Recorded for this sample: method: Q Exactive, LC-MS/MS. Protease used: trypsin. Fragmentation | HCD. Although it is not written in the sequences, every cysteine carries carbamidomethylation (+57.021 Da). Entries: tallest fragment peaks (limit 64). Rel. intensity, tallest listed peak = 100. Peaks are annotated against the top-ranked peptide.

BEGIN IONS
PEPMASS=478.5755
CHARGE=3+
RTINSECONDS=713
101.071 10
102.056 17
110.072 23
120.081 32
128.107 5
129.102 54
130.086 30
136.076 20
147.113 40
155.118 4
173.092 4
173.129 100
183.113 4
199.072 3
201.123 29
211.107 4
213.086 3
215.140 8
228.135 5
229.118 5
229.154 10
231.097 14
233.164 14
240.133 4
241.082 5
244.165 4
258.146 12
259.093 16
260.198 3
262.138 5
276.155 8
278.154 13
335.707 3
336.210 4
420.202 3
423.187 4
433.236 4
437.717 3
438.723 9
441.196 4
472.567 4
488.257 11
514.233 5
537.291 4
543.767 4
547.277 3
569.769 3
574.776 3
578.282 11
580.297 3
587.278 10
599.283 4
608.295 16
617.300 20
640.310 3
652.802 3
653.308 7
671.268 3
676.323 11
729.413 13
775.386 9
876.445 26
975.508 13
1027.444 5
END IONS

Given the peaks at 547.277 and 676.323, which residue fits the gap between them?
The step is 129.046; glutamate (E) has residue mass 129.043 and matches it.

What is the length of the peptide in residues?
Number of residues: 12.

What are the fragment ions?
147.113 → y1
276.155 → y2
547.277 → y4
676.323 → y5
775.386 → y6
876.445 → y7
438.723 → y7++
975.508 → y8
488.257 → y8++
617.300 → y10++
201.123 → b2
129.102 → y1-H2O
130.086 → y1-NH3
258.146 → y2-H2O
543.767 → y9-H2O++
608.295 → y10-H2O++
183.113 → b2-H2O
441.196 → b4-H2O
173.129 → a2
472.567 → parent-H2O+++
211.107 → int VE-H2O
229.118 → int VE
231.097 → int EE-CO
241.082 → int EE-H2O
259.093 → int EE
102.056 → Imm-E

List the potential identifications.
* TVEEVTVERN[+0.9840]EK - 99%

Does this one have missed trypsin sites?
1 (after R9).

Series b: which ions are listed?
b2.

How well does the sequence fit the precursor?
Since the calculated m/z is 478.5755, the error works out to +0.1 ppm.